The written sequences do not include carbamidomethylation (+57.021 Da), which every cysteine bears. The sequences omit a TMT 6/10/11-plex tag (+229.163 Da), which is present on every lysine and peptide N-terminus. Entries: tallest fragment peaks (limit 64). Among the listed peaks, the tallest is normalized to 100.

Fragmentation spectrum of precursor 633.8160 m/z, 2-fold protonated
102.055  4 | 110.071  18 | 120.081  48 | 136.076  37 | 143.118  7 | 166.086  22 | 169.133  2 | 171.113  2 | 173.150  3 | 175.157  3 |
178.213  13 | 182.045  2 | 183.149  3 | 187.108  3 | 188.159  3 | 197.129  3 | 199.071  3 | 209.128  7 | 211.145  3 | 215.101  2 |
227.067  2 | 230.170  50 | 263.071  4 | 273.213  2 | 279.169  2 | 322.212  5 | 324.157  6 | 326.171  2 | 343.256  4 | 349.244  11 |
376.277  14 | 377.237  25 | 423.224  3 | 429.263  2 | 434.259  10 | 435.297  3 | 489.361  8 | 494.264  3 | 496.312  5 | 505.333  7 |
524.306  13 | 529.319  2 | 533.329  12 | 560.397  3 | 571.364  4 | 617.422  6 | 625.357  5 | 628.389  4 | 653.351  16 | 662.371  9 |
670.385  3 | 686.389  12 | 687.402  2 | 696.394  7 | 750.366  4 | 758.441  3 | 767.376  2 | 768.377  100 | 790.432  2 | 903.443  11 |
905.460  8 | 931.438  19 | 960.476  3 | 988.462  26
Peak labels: 166.086: y_1 +F | 279.169: y_2 +L | 377.237: b_1 +F | 524.306: b_2 +F | 653.351: b_3 +E | 768.377: b_4 +D | 931.438: b_5 +Y | 988.462: b_6 +G | 750.366: b_4-18 | 349.244: a_1 | 496.312: a_2 | 625.357: a_3 | 903.443: a_5 | 143.118: int. GL-28 | 171.113: int. GL | 102.055: immonium E | 120.081: immonium F | 136.076: immonium Y | 230.170: whole tag
Top hit: FFEDYGLF
Assignment confidence: secure
PTMs: only the fixed ones; Molecular formula: C61[13C]4H84N9[15N]O16; Backbone bonds with an ion: 7 of 7; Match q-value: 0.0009; Protein: Heat shock protein 75 kDa, mitochondrial (Trap1, Q9CQN1); Residues: 442-449; Termini: one end was not made by the enzyme; Order taken from the database: none

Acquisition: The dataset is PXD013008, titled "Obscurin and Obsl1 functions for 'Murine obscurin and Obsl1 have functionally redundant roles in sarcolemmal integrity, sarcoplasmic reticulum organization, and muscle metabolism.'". The sample originates from Mus musculus. Recorded for this sample: run type: fraction series; material: tibialis anterior muscle. The peptides result from digestion with trypsin. Spectra were recorded on LTQ Orbitrap Elite using HCD fragmentation.